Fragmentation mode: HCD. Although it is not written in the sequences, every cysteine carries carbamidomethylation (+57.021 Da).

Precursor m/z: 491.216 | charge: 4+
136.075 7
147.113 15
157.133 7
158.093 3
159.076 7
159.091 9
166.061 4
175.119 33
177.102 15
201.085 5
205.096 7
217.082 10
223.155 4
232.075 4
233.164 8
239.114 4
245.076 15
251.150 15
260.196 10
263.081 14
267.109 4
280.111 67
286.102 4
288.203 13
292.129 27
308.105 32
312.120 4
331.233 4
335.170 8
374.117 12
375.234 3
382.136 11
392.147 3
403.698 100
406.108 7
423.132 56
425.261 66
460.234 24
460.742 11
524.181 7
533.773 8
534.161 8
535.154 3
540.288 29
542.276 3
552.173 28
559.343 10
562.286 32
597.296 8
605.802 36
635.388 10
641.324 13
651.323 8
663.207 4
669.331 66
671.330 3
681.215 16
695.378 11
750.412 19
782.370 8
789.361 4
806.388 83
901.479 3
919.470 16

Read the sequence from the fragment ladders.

Given a precursor m/z of 491.216 and a charge of 4+, the neutral mass equals 1960.835 Da.

y series from the C-terminal end, starting value H2O + H+ (19.018):
y1 175.119: +156.101 = R
y2 288.203: +113.084 = L/I
y3 425.261: +137.058 = H
y4 540.288: +115.027 = D
y5 669.331: +129.043 = E
y6 806.388: +137.057 = H
y7 919.470: +113.082 = L/I
Step from the final y ion to the whole peptide (MH+): 1042.37 = a stretch of undetermined residues

b ions: N-terminus first, starting mass one proton (1.007):
b2 308.105: +307.098 = a gap that could be C(+57.02) + F
b3 423.132: +115.027 = D
b4 552.173: +129.041 = E
b5 681.215: +129.042 = E

b 681.215 plus y 919.470 differs from the neutral mass plus two protons by 362.16 = a stretch of undetermined residues

Putting the steps together: <gap 307.098>DEE<gap 362.16>LHEDHLR. This is not a full sequence. L = Leu or Ile.

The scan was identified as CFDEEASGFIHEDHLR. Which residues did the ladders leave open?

C[Carbamidomethyl]F weighs 307.099, for the gap of 307.098.
ASGF weighs 362.159, for the gap of 362.16.
Whole peptide: calculated 1960.837 Da, measured 1960.835.

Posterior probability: 0.99
Fragment ions: y1 at 175.119, y2 at 288.203, y3 at 425.261, y4 at 540.288, y5 at 669.331, y5++ at 335.170, y6 at 806.388, y6++ at 403.698, y7 at 919.470, y7++ at 460.234, y8++ at 533.773, y9++ at 562.286, y10++ at 605.802, y11++ at 641.324, b2 at 308.105, b3 at 423.132, b4 at 552.173, b5 at 681.215, y1-NH3 at 158.093, y5-H2O at 651.323, y6-NH3 at 789.361, b4-H2O at 534.161, b5-H2O at 663.207, a2 at 280.111, a4 at 524.181, AS internal at 159.076, GF-CO internal at 177.102, EA internal at 201.085, GF internal at 205.096, DE-CO internal at 217.082, IH-CO internal at 223.155, HE-CO internal at 239.114, DE internal at 245.076, IH internal at 251.150, HE internal at 267.109, SGF internal at 292.129, DEE internal at 374.117, HED internal at 382.136, FDE internal at 392.147